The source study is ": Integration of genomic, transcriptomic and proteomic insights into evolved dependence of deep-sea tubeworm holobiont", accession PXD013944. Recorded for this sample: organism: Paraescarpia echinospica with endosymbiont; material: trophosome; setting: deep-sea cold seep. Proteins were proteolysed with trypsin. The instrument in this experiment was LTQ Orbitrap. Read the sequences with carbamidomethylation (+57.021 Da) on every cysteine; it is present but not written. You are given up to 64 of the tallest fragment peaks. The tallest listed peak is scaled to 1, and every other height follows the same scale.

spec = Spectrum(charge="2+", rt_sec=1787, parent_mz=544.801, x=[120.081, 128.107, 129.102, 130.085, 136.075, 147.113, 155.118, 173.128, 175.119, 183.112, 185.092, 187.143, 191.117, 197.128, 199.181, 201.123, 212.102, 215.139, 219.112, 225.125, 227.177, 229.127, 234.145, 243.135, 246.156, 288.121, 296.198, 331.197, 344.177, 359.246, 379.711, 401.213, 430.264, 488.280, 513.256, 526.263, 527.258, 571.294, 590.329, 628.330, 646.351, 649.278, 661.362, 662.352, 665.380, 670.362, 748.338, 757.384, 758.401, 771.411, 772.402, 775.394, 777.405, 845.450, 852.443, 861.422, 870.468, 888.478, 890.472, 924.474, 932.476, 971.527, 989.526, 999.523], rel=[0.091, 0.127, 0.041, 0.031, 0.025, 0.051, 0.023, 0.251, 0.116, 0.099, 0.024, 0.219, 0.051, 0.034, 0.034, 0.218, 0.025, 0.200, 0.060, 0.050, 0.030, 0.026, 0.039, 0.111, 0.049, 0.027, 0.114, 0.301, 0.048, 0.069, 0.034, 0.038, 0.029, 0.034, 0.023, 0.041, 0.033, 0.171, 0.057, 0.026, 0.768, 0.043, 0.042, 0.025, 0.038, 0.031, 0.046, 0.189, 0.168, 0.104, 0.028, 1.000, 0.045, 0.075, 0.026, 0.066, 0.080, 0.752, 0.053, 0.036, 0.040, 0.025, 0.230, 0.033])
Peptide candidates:
#1 VTIETGEIAR - firm, 99%
Matched intensity: 65%
Backbone bonds with an ion: 7 of 9
Neutral mass: 1087.587 Da
Explained peaks: 173.128 a2, 175.119 y1, 183.112 b2-H2O, 187.143 internal TI-CO, 197.128 internal TI-H2O, 201.123 b2, 215.139 internal TI, 225.125 internal IE-H2O, 229.127 y2-NH3, 243.135 internal IE, 246.156 y2, 288.121 internal ETG, 296.198 b3-H2O, 488.280 y4, 646.351 y6, 757.384 y7-H2O, 775.394 y7, 870.468 y8-H2O, 888.478 y8, 989.526 y9